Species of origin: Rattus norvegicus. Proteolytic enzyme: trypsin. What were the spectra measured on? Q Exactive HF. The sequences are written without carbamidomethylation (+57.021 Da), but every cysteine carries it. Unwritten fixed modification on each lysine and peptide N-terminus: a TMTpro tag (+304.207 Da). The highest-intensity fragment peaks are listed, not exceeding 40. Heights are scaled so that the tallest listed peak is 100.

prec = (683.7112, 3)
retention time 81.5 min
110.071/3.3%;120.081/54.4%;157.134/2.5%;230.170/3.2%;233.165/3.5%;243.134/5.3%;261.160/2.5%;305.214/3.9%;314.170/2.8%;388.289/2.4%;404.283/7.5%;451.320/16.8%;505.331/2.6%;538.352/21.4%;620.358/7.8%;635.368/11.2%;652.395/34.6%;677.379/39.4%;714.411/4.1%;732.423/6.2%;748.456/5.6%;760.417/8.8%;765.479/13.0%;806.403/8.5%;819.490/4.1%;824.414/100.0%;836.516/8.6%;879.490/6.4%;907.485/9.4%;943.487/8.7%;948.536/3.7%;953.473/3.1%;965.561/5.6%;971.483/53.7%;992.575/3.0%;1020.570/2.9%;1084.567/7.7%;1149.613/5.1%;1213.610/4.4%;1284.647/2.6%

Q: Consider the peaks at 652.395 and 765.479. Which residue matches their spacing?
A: For a gap of 113.084, the match is leucine or isoleucine (L/I), with residue mass 113.084.

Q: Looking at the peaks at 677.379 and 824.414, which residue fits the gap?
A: Gap 147.035: methionine (M) with oxidation, residue mass 147.035.

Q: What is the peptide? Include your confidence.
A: VTDGM[Oxidation]FLEALNSK (very high)

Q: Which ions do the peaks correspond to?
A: 120.081 [Imm-F], 233.165 [int. FL-CO], 243.134 [int. LE], 261.160 [int. FL], 305.214 [intact tag], 314.170 [int. LEA], 404.283 [b1], 451.320 [y1], 505.331 [b2], 538.352 [y2], 620.358 [b3], 635.368 [y3-NH3], 652.395 [y3], 677.379 [b4], 748.456 [y4-NH3], 760.417 [b5-CH4SO], 765.479 [y4], 806.403 [b5-H2O], 819.490 [y5-NH3], 824.414 [b5], 836.516 [y5], 907.485 [b6-CH4SO], 943.487 [a6], 948.536 [y6-NH3], 953.473 [b6-H2O], 965.561 [y6], 971.483 [b6], 1020.570 [b7-CH4SO], 1084.567 [b7], 1149.613 [b8-CH4SO], 1213.610 [b8], 1284.647 [b9]

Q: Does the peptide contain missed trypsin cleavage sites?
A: Count: 0.